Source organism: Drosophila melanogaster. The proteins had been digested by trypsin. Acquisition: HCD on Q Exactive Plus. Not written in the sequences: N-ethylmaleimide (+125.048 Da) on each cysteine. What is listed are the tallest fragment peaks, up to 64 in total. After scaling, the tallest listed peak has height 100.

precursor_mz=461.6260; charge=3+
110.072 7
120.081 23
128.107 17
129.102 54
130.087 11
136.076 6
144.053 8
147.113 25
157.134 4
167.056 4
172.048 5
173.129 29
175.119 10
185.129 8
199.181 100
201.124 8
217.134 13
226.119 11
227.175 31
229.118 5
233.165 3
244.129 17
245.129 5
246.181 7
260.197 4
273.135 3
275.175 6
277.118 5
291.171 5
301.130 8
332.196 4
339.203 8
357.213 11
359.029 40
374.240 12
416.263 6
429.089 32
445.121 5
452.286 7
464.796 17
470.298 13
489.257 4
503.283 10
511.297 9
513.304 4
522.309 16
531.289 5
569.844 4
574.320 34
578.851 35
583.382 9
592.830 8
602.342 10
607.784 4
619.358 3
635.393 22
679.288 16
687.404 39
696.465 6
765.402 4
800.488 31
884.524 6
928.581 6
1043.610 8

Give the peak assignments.
mz,ion
129.102,y1-H2O
130.087,y1-NH3
147.113,y1
157.134,int. LA-CO
185.129,int. LA
199.181,a2
201.124,int. ID-CO
227.175,b2
229.118,int. ID
244.129,int. DK
246.181,y2
357.213,y4-NH3
374.240,y4
464.796,y9++
470.298,int. LIDK
503.283,y5
513.304,y10-H2O++
522.309,y10++
569.844,y11-H2O++
574.320,y6
578.851,y11++
583.382,b5
635.393,y12++
687.404,y7
696.465,b6
800.488,y8
928.581,y9
1043.610,y10

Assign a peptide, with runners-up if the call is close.
LLIDKLLAEGAVK (prob. 99%)

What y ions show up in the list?
y1, y2, y4, y5, y6, y7, y8, y9, y10, y11 and y12.

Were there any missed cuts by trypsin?
1 (after K5).

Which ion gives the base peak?
m/z 199.181, ion a2, the first 2 residues (LL), charge 1+, minus CO.

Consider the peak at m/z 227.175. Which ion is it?
At m/z 227.175: b2, corresponding to the first 2 residues (LL), charge 1+.